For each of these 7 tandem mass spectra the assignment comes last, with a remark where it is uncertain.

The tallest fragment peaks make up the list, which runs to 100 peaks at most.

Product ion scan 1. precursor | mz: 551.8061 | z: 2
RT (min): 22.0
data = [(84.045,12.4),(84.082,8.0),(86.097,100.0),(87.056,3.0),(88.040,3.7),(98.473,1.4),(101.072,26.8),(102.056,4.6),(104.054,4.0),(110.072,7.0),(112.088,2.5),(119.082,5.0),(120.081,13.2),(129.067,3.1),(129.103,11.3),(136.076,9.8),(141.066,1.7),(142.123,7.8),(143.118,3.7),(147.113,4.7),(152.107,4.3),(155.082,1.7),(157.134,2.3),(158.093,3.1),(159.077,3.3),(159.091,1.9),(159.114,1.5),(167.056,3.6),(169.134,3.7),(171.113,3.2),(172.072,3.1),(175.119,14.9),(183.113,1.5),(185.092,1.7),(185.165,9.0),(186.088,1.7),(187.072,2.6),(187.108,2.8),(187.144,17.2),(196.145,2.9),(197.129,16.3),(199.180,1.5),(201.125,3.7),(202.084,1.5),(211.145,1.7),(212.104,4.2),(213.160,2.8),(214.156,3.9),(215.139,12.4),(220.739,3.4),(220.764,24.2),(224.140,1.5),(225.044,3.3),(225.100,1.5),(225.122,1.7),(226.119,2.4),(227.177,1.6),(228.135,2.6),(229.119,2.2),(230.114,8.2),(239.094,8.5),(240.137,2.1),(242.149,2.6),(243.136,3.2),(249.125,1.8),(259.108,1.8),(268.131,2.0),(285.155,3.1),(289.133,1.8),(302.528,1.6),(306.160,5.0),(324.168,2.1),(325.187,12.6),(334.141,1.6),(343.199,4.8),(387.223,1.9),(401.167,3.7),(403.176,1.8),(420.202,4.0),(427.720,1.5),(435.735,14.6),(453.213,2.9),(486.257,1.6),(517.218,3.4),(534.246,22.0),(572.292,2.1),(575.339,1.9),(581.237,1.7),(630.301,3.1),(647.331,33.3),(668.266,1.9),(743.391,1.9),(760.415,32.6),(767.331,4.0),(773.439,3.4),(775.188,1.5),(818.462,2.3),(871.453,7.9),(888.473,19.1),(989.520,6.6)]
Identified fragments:
- 84.045: imm(Q-NH3)
- 86.097: imm(L/I)
- 87.056: imm(N)
- 101.072: imm(Q)
- 104.054: imm(M)
- 112.088: imm(R-NH3)
- 158.093: y_1-NH3
- 175.119: y_1
- 187.144: a_2
- 197.129: b_2-H2O
- 199.180: internal LL-CO
- 212.104: internal TQ-H2O
- 214.156: internal QL-CO
- 215.139: b_2
- 227.177: internal LL
- 228.135: internal LN
- 230.114: internal TQ
- 242.149: internal QL
- 289.133: y_2-NH3
- 306.160: y_2
- 324.168: y_5(2+)
- 325.187: b_3-H2O
- 343.199: b_3
- 403.176: y_3-NH3
- 420.202: y_3
- 486.257: y_8-H2O(2+)
- 517.218: y_4-NH3
- 534.246: y_4
- 630.301: y_5-NH3
- 647.331: y_5
- 743.391: y_6-NH3
- 760.415: y_6
- 871.453: y_7-NH3
- 888.473: y_7
- 989.520: y_8
Assignment: LTQLLNNMR (confidence 99%)
Error: +1.1 ppm
Source protein: Keratin, type I cytoskeletal 10 (KRT10, P13645)
Location: 314-322
Measured neutral mass: 1101.598 Da

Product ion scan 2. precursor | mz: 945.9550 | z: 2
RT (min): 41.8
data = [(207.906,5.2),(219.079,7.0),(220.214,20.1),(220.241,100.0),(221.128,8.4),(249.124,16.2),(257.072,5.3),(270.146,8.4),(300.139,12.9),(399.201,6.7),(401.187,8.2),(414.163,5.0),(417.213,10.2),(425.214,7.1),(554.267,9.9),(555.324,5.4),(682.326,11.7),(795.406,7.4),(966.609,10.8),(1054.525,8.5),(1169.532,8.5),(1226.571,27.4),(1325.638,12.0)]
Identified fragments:
- 219.079: b_2
- 300.139: b_3-H2O
- 401.187: b_4-H2O
- 554.267: y_4
- 682.326: y_5
- 795.406: y_6
- 1054.525: y_9
- 1226.571: y_11
- 1325.638: y_12
Assignment: MSVTFVGN(+0.98)STAIQEMFK (confidence 98%)
Error: +2.7 ppm
Source protein: Tubulin beta chain (P10878)
Location: 363-379
Measured neutral mass: 1889.895 Da

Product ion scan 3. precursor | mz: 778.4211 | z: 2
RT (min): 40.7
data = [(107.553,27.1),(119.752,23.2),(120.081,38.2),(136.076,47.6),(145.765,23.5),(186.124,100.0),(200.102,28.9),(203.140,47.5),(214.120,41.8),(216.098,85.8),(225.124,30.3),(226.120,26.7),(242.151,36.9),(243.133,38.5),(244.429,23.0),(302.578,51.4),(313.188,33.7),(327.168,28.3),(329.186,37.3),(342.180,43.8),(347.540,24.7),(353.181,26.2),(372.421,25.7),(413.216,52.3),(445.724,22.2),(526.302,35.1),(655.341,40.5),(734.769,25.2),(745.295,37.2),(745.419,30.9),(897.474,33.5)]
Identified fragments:
- 186.124: a_2
- 203.140: y_2
- 214.120: b_2
- 313.188: y_3-H2O
- 329.186: internal LQS
- 342.180: b_3
- 413.216: b_4
- 526.302: b_5
- 655.341: b_6
- 897.474: b_8
Assignment: NVQALEIELQSQLA (confidence 99%)
Error: +1.5 ppm
Source protein: Keratin, type I cytoskeletal 10 (KRT10, P13645)
Location: 371-384
Measured neutral mass: 1554.828 Da

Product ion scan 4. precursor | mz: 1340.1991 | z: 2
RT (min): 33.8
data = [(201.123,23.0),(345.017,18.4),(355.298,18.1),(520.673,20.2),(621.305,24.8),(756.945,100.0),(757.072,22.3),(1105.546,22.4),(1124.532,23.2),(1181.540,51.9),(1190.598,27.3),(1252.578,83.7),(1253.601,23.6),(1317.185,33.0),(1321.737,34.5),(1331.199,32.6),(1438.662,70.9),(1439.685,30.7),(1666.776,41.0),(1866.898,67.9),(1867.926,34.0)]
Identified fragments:
- 201.123: b_2
- 621.305: y_7
- 1105.546: y_26(2+)
- 1124.532: y_14
- 1181.540: y_15
- 1190.598: y_28(2+)
- 1252.578: y_16
- 1331.199: precursor-H2O(2+)
- 1438.662: y_18
- 1666.776: y_20
- 1866.898: y_22
Assignment: SLVGLGGTKSIS(+27.99)ISVAGGGGGFGAAGGFGGR (confidence 30%)
Measured neutral mass: 2678.384 Da

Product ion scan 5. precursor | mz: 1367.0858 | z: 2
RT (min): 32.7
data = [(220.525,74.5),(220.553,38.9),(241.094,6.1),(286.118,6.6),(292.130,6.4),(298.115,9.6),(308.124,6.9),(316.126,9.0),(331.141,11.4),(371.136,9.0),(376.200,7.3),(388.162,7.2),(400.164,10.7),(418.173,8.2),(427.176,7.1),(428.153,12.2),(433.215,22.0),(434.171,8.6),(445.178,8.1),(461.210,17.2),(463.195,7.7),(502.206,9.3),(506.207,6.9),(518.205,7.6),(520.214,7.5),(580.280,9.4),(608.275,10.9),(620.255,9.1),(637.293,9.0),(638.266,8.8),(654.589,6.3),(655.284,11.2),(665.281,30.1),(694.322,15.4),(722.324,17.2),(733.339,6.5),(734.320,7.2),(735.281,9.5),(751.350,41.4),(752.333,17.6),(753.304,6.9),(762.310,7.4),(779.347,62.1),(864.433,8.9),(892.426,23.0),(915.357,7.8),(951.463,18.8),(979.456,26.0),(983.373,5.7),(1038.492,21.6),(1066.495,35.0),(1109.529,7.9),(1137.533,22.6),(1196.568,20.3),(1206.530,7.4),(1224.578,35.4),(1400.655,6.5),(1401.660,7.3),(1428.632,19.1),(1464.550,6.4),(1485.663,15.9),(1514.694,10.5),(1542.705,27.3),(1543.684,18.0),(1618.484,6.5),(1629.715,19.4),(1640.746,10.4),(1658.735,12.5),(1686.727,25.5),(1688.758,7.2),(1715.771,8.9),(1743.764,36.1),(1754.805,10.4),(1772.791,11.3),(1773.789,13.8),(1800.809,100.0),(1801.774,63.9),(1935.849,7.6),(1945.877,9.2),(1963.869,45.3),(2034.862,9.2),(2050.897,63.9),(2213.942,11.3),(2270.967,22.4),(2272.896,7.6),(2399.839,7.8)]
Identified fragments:
- 292.130: internal GSF
- 298.115: b_5-H2O
- 308.124: internal GYS
- 316.126: b_5
- 376.200: y_4
- 433.215: y_5
- 445.178: b_6-H2O
- 463.195: b_6
- 502.206: b_7-H2O
- 520.214: b_7
- 580.280: y_6
- 637.293: y_7
- 665.281: b_8-H2O
- 694.322: y_8
- 733.339: y_9-H2O
- 734.320: y_9-NH3
- 751.350: y_9
- 864.433: y_10
- 915.357: b_10-H2O
- 951.463: y_11
- 1066.495: y_12
- 1137.533: y_13
- 1206.530: y_14-H2O
- 1224.578: y_14
- 1428.632: y_16
- 1485.663: y_17
- 1542.705: y_18
- 1629.715: y_19
- 1686.727: y_20
- 1743.764: y_21
- 1800.809: y_22
- 1945.877: y_23-H2O
- 1963.869: y_23
- 2050.897: y_24
- 2213.942: y_25
- 2270.967: y_26
Assignment: GGGGSFGYSYGGGSGGGFSAS(+27.99)SLGGGFGGGSR (confidence 35%); else GGGGSFGYSYGGGSGGGFSASS(+27.99)LGGGFGGGSR (confidence 30%); else GGGGSFGYSYGGGSGGGFS(+27.99)ASSLGGGFGGGSR (confidence 15%)
Measured neutral mass: 2732.157 Da

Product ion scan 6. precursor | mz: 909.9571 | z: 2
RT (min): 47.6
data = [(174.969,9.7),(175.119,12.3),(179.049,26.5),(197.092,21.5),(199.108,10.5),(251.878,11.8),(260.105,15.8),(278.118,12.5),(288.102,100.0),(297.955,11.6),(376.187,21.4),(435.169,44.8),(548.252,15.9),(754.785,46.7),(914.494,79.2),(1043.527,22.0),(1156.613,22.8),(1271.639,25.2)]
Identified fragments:
- 175.119: y_1
- 199.108: internal PT
- 260.105: a_2
- 288.102: b_2
- 376.187: internal FLD
- 435.169: b_3
- 548.252: b_4
- 914.494: y_8
- 1043.527: y_9
- 1156.613: y_10
- 1271.639: y_11
Assignment: (+27.99)-C(+57.02)VFLDLEPTVVDEVR (confidence 85%)
Error: +7.0 ppm
Source protein: Tubulin alpha chain (P10873)
Location: 65-79
Measured neutral mass: 1817.900 Da

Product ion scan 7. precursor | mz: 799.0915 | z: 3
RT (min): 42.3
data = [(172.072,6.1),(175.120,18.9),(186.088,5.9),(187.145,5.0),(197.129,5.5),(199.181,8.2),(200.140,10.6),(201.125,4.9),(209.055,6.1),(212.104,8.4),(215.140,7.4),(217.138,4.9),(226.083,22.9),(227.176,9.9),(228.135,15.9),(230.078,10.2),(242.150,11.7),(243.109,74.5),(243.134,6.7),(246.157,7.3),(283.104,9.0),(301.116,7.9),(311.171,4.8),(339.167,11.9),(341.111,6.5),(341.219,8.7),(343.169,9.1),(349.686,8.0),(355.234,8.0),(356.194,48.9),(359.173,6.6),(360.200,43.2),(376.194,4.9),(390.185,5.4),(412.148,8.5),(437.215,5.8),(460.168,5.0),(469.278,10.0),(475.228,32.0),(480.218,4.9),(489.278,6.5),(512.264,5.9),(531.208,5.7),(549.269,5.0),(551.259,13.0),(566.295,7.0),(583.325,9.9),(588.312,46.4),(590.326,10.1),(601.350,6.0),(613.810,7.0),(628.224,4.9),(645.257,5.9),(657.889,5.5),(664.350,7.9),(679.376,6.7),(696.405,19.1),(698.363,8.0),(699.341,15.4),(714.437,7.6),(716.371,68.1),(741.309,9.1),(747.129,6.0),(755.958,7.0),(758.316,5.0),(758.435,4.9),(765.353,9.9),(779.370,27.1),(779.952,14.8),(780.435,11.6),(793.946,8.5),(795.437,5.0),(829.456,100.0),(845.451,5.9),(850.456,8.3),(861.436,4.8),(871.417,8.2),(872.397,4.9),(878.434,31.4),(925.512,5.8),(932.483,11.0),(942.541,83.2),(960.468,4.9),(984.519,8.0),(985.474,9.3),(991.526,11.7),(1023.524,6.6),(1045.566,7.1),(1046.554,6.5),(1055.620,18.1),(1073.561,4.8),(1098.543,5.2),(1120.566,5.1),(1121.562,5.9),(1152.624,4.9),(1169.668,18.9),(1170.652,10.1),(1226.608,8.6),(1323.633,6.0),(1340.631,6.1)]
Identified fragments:
- 175.120: y_1
- 186.088: internal NA
- 187.145: internal LT-CO
- 197.129: internal LT-H2O
- 199.181: internal IL-CO
- 200.140: internal LN-CO
- 215.140: internal LT
- 226.083: b_2-NH3
- 227.176: internal IL
- 228.135: internal LN
- 230.078: internal DN
- 242.150: internal QI
- 243.109: b_2
- 246.157: y_2
- 301.116: internal DNA
- 339.167: b_3-NH3
- 341.219: internal ILN
- 349.686: y_6-H2O(2+)
- 355.234: internal QIL
- 356.194: b_3
- 360.200: y_3
- 460.168: internal TT(+27.99)DN
- 469.278: b_4
- 475.228: y_4
- 566.295: b_5-NH3
- 583.325: b_5
- 588.312: y_5
- 679.376: b_6-NH3
- 696.405: b_6
- 698.363: y_6-H2O
- 699.341: y_6-NH3
- 716.371: y_6
- 780.435: b_7-NH3
- 829.456: y_7
- 925.512: y_8-NH3
- 942.541: y_8
- 1055.620: y_9
- 1169.668: y_10
- 1226.608: b_11
- 1323.633: b_12-NH3
Assignment: NQILNLTT(+27.99)DNANILLQIDNAR (confidence 55%); else NQILNLT(+27.99)TDNANILLQIDNAR (confidence 30%)
Source protein: Keratin, type I cytoskeletal 10 (KRT10, P13645)
Location: 208-228
Measured neutral mass: 2394.253 Da

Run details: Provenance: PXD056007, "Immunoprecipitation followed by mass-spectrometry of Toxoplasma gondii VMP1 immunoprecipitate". This one is from Toxoplasma gondii RH. Proteins were subjected to digestion with trypsin. Instrument: Q Exactive HF, HCD.